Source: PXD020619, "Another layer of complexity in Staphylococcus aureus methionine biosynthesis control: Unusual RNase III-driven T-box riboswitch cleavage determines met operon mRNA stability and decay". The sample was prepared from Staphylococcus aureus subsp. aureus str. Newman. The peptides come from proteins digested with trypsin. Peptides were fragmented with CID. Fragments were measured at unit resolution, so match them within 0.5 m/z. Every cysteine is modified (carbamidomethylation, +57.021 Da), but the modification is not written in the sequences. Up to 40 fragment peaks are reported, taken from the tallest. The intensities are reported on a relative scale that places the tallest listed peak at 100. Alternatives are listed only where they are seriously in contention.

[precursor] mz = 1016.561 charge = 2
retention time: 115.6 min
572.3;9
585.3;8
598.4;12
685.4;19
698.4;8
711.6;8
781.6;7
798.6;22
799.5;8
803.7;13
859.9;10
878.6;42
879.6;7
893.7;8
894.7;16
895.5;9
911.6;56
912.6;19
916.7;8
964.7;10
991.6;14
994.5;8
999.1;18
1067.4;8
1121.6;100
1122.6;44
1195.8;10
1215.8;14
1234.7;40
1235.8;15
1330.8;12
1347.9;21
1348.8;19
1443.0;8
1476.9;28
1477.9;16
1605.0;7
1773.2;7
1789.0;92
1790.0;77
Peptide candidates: {"SLINKEILPFTAQAFDPK": "90%"}
Formula: C95H150N22O27
Calculated monoisotopic mass: 2031.1041 Da
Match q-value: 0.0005
Observed mass: 2031.107 Da
Order not fixed by the main ion series: S1-L2, P9-D16, P17-K18
Interpreted peaks:
572.3;9 (?)
585.3;8 (?)
598.4;12 (?)
685.4;19 (b6)
698.4;8 (?)
711.6;8 (?)
781.6;7 (b7-NH3)
798.6;22 (b7)
799.5;8 (b7 M+1)
803.7;13 (?)
859.9;10 (y15^2+)
878.6;42 (?)
879.6;7 (?)
893.7;8 (b8-H2O)
894.7;16 (b8-NH3)
895.5;9 (b8-NH3 M+1)
911.6;56 (b8)
912.6;19 (b8 M+1)
916.7;8 (y16^2+)
964.7;10 (?)
991.6;14 (b9-NH3)
994.5;8 (?)
999.1;18 (?)
1067.4;8 (?)
1121.6;100 (y10)
1122.6;44 (y10 M+1)
1195.8;10 (?)
1215.8;14 (?)
1234.7;40 (y11)
1235.8;15 (y11 M+1)
1330.8;12 (y12-NH3)
1347.9;21 (y12)
1348.8;19 (y12 M+1)
1443.0;8 (?)
1476.9;28 (y13)
1477.9;16 (y13 M+1)
1605.0;7 (y14)
1773.2;7 (?)
1789.0;92 (b16)
1790.0;77 (b16 M+1)